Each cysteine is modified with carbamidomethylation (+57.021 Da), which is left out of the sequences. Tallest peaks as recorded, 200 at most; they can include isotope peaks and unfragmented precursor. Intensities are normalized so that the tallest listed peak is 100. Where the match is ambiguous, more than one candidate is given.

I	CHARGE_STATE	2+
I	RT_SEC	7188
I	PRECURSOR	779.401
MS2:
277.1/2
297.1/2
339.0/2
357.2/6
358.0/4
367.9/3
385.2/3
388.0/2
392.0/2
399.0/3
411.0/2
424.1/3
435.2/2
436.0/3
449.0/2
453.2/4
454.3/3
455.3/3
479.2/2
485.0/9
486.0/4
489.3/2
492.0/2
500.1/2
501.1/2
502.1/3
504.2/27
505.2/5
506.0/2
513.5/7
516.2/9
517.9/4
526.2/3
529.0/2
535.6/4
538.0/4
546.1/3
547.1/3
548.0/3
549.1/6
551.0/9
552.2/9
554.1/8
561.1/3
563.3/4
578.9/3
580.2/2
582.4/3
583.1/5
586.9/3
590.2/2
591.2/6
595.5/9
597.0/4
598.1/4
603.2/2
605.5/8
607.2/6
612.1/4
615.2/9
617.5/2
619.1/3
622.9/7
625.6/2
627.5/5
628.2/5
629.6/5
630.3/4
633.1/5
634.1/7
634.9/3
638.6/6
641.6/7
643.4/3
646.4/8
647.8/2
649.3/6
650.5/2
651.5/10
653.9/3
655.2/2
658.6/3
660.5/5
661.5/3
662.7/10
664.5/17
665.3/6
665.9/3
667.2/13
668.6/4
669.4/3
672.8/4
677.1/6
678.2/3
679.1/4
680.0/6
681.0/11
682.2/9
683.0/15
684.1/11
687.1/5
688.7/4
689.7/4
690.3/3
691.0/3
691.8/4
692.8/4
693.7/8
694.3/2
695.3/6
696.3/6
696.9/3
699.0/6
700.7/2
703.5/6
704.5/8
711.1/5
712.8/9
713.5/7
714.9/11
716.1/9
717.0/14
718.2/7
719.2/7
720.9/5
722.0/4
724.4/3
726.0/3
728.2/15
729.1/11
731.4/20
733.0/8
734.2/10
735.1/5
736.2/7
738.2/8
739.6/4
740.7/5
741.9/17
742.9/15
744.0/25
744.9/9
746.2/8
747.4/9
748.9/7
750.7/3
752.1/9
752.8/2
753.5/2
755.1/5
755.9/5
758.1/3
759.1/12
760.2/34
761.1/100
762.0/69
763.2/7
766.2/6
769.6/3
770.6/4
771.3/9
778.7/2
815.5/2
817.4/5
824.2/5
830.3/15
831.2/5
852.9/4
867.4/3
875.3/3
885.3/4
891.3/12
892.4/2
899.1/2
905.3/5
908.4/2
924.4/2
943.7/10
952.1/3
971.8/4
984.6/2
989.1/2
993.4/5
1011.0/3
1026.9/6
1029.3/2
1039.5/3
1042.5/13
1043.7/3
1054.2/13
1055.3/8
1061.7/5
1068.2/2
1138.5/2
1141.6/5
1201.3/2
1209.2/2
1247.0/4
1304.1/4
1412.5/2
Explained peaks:
| m/z | ion |
|---|---|
| 357.2 | y3 |
| 504.2 | y4 |
| 667.2 | y5 |
| 830.3 | y6 |
| 1042.5 | y8 |
| 1141.6 | y9 |
| 516.2 | b4 |
| 615.2 | b5 |
| 728.2 | b6 |
| 891.3 | b7 |
| 399.0 | b3-H2O |
| 505.2 | y4 M+1 |
| 831.2 | y6 M+1 |
| 892.4 | b7 M+1 |
Possible peptides:
#1 (ac)-MENVVLYYFPIK (highly likely)
Chemical formula: C76H112N14O19S; Calculated mass: 1556.7949 Da; Matched intensity: 11%; Backbone bonds with an ion: 7 of 11; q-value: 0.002; Protein match: glutathione transferase (A0A1P8L0T6); Protein positions: 1-12; Measured neutral mass: 1556.787 Da

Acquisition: Sample organism: Pieris rapae rapae. Experimental condition: health: wild-caught adult male. Digestion: trypsin. Tandem mass spectra were obtained on Orbitrap Fusion Lumos by means of CID fragmentation. The fragment scans are low resolution (about ±0.5 m/z).